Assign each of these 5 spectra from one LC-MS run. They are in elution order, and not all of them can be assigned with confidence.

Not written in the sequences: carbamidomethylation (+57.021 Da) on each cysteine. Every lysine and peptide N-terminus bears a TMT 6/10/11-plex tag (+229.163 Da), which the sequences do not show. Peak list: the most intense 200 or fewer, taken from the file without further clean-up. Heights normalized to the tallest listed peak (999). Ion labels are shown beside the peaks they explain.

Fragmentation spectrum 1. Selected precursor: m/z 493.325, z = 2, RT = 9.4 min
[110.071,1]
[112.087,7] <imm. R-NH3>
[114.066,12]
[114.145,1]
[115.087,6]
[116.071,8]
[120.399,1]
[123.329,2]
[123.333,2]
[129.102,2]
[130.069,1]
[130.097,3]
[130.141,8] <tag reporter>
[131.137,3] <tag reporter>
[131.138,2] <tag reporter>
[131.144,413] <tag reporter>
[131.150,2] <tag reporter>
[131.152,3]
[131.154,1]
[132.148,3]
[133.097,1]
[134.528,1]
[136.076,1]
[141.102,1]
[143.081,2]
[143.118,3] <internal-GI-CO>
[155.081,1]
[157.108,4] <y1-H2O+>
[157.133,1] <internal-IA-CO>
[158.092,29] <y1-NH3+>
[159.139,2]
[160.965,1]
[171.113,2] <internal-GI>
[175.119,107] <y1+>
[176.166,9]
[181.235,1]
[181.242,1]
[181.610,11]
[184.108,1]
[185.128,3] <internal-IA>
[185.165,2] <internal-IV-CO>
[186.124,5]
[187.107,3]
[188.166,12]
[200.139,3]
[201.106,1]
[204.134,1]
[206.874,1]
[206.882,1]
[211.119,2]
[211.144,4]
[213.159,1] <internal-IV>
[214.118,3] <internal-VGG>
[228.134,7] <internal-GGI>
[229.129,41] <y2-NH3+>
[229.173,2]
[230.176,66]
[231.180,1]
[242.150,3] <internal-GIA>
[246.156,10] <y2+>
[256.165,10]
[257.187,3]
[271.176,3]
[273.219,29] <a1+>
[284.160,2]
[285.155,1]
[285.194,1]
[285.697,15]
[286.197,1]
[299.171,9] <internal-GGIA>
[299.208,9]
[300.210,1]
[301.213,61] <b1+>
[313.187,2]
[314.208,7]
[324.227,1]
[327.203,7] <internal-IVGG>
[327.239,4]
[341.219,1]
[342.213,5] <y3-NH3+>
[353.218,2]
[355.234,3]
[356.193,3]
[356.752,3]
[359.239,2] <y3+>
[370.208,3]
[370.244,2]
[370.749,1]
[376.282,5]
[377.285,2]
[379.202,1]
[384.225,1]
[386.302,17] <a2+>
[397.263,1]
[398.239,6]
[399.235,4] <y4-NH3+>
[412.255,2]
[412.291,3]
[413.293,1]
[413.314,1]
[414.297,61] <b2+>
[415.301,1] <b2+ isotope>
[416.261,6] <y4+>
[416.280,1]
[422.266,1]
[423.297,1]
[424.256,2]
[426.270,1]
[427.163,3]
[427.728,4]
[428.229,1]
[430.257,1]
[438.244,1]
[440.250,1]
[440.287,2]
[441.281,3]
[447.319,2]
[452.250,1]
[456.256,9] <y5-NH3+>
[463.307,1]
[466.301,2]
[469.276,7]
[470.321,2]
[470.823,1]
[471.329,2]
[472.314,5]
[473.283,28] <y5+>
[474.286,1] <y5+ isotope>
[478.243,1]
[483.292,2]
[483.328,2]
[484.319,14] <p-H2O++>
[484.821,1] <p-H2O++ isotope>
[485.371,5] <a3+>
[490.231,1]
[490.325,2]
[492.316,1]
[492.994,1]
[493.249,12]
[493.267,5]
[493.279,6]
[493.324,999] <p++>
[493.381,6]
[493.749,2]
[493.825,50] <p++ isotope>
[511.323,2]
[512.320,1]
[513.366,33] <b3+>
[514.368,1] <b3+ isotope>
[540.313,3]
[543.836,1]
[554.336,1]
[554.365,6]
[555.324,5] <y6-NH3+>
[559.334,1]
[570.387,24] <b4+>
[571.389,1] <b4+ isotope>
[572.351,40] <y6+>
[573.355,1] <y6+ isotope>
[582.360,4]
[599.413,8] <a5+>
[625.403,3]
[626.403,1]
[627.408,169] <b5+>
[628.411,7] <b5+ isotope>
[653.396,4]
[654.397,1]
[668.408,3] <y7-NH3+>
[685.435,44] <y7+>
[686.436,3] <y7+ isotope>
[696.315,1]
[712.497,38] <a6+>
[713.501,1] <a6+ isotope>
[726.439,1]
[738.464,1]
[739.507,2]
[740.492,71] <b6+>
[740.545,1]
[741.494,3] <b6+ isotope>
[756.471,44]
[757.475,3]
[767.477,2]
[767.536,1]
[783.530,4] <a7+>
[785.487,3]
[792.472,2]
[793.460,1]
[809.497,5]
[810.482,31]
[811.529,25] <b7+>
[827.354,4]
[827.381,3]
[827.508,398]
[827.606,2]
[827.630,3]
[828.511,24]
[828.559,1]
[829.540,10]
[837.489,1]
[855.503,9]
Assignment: AIVGGIAR, probable, 95%

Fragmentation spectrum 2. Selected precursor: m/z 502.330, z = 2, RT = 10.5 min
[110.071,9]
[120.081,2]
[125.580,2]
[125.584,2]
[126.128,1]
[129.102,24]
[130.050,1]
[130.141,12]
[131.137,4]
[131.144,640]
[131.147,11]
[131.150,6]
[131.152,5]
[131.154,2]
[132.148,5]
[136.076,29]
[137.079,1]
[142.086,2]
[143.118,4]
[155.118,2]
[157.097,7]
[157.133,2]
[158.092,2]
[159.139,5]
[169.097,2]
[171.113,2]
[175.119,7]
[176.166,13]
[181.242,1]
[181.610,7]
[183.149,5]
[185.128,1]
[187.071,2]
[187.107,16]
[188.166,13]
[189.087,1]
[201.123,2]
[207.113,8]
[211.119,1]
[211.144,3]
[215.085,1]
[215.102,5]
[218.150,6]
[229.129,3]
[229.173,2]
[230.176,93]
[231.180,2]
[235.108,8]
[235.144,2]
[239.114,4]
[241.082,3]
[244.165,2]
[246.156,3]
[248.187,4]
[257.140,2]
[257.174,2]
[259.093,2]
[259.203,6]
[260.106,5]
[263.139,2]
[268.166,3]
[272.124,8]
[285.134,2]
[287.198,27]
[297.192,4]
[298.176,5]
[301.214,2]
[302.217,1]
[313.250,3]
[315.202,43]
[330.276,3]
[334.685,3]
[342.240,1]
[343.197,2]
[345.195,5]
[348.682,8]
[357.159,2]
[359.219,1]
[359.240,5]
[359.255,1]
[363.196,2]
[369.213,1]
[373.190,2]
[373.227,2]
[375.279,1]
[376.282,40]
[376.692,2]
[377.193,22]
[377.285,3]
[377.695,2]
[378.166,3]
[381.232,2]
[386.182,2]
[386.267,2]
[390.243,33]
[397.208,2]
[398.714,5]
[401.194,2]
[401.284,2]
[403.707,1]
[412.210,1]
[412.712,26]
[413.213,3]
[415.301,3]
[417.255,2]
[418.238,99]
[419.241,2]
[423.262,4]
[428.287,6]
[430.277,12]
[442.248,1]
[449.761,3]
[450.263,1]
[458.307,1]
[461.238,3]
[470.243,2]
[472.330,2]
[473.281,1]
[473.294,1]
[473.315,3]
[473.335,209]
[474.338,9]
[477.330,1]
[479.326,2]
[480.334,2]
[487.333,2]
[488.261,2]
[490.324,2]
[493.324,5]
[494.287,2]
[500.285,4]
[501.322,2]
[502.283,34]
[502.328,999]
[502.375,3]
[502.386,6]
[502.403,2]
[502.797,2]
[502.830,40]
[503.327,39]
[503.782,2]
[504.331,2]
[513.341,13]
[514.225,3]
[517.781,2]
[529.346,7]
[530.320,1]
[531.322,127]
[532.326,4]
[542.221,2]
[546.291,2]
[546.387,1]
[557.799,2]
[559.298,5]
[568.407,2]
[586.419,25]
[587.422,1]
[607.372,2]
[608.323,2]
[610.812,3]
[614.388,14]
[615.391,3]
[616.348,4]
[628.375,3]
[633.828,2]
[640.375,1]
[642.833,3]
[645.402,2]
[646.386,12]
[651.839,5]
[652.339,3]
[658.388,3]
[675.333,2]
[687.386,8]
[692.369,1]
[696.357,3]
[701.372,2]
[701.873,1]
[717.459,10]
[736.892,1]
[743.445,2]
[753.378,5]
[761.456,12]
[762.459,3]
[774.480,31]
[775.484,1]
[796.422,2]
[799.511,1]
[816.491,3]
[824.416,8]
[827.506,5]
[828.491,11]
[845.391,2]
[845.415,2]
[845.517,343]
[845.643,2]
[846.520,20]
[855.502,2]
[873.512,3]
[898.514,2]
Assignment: none found

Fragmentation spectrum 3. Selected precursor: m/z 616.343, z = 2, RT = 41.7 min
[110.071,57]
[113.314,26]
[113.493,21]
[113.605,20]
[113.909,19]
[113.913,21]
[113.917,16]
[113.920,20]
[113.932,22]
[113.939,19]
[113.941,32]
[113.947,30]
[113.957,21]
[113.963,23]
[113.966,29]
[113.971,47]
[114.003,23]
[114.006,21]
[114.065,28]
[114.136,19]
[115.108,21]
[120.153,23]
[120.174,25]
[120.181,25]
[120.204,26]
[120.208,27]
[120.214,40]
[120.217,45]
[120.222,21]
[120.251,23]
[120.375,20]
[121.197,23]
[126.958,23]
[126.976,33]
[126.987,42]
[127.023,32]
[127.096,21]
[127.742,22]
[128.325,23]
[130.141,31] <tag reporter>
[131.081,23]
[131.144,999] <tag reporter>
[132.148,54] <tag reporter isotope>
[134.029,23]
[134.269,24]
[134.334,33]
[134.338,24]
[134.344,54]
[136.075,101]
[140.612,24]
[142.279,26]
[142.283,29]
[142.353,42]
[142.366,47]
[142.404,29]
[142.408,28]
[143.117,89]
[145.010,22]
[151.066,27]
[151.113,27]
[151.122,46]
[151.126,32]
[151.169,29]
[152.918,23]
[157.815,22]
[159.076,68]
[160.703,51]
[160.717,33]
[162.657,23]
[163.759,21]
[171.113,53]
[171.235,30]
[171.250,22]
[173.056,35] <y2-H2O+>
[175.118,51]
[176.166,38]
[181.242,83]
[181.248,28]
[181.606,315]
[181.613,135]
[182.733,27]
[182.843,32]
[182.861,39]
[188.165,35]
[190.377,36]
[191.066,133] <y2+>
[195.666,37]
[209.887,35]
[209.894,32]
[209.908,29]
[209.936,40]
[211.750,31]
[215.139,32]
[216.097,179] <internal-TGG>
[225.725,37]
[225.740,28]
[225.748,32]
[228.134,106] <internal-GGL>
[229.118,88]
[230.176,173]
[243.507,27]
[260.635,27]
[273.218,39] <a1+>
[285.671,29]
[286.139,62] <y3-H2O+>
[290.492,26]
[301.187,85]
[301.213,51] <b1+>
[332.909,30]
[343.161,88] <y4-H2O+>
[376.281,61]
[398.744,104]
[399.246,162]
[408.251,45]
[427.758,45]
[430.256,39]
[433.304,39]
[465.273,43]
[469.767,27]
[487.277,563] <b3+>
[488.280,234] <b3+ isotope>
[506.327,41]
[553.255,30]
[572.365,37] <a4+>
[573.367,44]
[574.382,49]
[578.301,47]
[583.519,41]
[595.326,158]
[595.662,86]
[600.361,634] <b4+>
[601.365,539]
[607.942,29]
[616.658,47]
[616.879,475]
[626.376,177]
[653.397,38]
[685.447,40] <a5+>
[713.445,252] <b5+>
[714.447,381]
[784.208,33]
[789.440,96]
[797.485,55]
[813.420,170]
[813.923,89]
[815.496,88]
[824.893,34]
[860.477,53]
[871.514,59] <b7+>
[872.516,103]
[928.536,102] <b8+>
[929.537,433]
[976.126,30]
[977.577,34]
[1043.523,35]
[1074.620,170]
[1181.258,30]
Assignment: AADIITGGLDG, favoured, 80%

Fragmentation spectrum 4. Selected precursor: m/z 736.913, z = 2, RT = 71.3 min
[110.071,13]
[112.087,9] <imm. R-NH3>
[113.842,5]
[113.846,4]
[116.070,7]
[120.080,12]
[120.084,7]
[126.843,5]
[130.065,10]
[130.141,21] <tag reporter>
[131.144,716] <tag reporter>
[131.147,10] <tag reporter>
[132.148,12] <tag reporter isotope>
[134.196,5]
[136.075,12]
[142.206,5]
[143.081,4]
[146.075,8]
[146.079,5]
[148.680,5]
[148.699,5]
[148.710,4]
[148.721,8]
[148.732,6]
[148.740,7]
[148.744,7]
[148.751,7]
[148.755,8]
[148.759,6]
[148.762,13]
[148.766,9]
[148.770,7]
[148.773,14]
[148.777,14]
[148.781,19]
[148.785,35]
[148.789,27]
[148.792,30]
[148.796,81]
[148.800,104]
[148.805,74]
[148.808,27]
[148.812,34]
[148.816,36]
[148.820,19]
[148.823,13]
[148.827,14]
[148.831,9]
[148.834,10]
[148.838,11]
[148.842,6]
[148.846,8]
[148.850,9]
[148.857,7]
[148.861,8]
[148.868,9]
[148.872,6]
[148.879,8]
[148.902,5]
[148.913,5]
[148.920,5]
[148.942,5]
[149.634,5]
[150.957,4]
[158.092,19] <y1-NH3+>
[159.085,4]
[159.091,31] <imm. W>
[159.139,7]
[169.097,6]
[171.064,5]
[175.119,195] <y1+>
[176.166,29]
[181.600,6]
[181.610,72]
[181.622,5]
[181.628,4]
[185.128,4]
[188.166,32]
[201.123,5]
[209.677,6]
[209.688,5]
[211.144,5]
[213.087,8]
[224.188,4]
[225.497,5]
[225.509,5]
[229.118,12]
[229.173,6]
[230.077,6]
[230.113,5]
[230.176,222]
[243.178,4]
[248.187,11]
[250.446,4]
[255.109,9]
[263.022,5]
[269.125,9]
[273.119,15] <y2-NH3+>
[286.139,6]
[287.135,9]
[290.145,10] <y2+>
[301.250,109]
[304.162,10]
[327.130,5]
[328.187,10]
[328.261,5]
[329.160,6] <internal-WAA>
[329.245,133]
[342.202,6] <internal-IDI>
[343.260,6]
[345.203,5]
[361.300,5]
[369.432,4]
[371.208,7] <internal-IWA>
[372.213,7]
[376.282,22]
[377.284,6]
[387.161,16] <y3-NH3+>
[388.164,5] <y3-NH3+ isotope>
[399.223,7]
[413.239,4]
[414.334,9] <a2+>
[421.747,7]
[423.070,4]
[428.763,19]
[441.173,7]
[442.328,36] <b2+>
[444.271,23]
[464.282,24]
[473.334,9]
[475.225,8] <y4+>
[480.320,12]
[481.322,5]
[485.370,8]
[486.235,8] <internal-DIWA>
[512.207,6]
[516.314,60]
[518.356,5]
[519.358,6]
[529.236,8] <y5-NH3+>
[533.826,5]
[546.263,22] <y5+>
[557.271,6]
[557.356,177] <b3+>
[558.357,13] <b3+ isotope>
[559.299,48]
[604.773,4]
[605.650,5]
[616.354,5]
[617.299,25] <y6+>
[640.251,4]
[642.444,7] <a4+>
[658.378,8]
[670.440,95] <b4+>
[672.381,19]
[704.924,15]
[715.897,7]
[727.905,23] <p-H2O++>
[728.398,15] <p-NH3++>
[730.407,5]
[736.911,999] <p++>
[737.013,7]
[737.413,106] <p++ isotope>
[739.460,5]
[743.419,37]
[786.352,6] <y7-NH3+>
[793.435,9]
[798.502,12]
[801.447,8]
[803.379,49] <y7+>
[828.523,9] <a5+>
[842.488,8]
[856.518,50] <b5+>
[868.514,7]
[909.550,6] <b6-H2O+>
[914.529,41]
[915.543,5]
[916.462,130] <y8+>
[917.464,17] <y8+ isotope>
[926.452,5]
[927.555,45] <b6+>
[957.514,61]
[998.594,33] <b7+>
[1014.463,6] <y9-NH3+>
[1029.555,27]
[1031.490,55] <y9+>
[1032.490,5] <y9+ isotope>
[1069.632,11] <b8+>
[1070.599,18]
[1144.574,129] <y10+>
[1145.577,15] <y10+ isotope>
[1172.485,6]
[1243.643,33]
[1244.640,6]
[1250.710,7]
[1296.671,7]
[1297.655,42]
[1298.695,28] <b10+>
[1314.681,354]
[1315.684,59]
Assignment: VIDIWAAANDR, secure, 99%

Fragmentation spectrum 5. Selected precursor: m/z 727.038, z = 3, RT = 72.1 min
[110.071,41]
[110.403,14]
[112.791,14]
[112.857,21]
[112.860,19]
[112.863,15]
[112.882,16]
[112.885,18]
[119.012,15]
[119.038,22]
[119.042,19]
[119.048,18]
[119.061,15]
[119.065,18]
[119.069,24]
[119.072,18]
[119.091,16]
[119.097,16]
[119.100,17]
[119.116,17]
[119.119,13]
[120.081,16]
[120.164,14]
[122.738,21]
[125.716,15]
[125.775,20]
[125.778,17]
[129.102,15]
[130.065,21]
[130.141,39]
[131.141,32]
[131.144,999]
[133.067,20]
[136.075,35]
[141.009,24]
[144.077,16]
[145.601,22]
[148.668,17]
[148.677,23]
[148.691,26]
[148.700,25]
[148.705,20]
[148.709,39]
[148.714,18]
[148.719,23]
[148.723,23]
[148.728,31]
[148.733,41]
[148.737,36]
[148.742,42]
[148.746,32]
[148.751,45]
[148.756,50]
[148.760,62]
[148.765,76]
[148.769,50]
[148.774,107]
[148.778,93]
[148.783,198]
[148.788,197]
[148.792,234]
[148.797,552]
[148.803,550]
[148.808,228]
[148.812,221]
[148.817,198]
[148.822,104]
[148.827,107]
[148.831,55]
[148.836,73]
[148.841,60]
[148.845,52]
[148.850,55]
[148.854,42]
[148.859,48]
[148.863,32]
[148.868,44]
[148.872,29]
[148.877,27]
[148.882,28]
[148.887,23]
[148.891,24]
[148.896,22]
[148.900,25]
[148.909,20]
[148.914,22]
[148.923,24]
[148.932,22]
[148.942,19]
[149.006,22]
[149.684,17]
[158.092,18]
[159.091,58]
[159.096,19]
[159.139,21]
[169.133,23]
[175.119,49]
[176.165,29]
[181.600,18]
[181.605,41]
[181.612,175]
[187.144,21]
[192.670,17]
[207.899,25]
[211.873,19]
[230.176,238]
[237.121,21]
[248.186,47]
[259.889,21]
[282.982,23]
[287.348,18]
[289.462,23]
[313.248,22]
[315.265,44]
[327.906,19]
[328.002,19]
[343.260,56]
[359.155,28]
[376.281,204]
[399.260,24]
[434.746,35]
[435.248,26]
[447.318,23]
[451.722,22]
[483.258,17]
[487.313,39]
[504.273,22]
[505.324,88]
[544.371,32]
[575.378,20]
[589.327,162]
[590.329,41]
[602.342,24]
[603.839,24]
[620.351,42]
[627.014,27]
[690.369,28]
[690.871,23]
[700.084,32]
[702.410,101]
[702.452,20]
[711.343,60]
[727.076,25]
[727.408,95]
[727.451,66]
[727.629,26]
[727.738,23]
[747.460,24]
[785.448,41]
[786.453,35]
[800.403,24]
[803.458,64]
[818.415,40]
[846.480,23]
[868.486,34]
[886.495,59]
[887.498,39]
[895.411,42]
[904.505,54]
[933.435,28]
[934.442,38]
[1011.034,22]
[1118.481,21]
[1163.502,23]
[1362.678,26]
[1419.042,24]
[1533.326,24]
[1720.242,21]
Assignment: none found

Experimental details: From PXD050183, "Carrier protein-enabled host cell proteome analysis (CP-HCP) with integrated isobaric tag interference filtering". Species: Escherichia coli. The study tests how a high-abundance recombinant protein (BSA) interferes with quantification of E. coli host cell proteins in TMT-multiplexed carrier-proteome experiments. It compares MS2 and MS3 (SPS with real-time search) acquisition methods and introduces an interference detection channel to flag co-isolation and co-fragmentation. Experimental condition: strain: DH5-alpha; material: cell lysate digest; medium: LB broth. Digestion was done with trypsin. Data were collected with HCD fragmentation on Orbitrap Fusion.